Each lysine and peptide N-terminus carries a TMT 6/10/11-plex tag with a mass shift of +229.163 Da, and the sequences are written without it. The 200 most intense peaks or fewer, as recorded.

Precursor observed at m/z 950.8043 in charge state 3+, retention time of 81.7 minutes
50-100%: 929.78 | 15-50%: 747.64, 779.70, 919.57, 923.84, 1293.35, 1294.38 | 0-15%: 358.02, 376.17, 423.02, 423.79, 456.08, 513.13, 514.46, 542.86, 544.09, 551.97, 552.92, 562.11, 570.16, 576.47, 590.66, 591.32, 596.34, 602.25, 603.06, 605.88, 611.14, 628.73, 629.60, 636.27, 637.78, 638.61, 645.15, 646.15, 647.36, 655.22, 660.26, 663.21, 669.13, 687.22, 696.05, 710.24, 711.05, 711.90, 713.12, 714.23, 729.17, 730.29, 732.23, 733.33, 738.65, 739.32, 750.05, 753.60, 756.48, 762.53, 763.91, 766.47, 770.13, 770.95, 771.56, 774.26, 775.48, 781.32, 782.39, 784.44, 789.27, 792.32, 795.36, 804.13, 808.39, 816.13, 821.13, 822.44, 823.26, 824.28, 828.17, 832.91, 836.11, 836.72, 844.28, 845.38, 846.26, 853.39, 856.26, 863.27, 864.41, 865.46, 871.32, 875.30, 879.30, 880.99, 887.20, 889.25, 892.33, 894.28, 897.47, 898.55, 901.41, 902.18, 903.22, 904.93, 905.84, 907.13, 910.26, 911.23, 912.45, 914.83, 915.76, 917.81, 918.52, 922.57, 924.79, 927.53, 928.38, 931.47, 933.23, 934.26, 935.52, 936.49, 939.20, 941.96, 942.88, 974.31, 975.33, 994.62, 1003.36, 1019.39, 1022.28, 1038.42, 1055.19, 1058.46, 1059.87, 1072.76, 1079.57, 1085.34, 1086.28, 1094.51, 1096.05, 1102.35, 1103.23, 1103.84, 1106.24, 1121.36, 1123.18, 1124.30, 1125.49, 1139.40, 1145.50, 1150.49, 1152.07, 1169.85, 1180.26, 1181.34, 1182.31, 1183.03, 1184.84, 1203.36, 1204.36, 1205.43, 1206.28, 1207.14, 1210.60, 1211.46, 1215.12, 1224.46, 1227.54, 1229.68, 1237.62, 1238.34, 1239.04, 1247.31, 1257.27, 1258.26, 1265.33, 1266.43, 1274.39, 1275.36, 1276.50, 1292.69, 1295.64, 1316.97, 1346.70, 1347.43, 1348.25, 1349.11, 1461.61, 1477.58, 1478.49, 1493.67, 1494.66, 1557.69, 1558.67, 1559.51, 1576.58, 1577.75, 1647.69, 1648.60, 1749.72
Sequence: QWTSMMEGLPSVATQEANM[+15.9949]HK (99%)
Mods: oxidation on M19; Formula: C116[13C]8H198N30[15N]2O38S3; Calculated monoisotopic mass: 2849.3916 Da; Intensity explained: 35%; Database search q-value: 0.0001; Protein match: Trinucleotide repeat-containing gene 6B protein (TNRC6B, Q9UPQ9); Taxon: Homo sapiens; Residues whose order the peaks leave open: Q1-W2, M6-E7, P10-S11, E16-A17
Interpreted peaks: y1 376.17 | y2 513.13 | y3 660.26 | y4 774.26 | y6 974.31 | y7 1102.35 | y8 1203.36 | y9 1274.39 | y12 1557.69 | y14^2 864.41 | b2 544.09 | b3 645.15 | b4 732.23 | b5 863.27 | b8 1180.26 | b9 1293.35 | b11^2 739.32 | b12 1576.58 | b13 1647.69 | b13^2 824.28 | b15^2 939.20 | b15-18^2 929.78 | y12^2 or b12-18^2 779.70 | b4 iso1 733.33 | y6 iso1 975.33 | b8 iso1 1181.34 | b12 iso1 1577.75 | b13 iso1 1648.60

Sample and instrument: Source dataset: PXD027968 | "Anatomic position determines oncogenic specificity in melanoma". Sample species: Homo sapiens. Sample details: strain: WM3918; material: melanoma cells; genotype: CRKL overexpression; extract: anti-V5 immunoprecipitation; multiplexed groups: V5-tagged CRKL bait (6 replicates) and untagged CRKL control (5 replicates). The digesting enzyme was trypsin. Note that the data were acquired on Orbitrap Fusion Lumos with CID fragmentation. Fragment masses are of low resolution, good to about 0.5 m/z.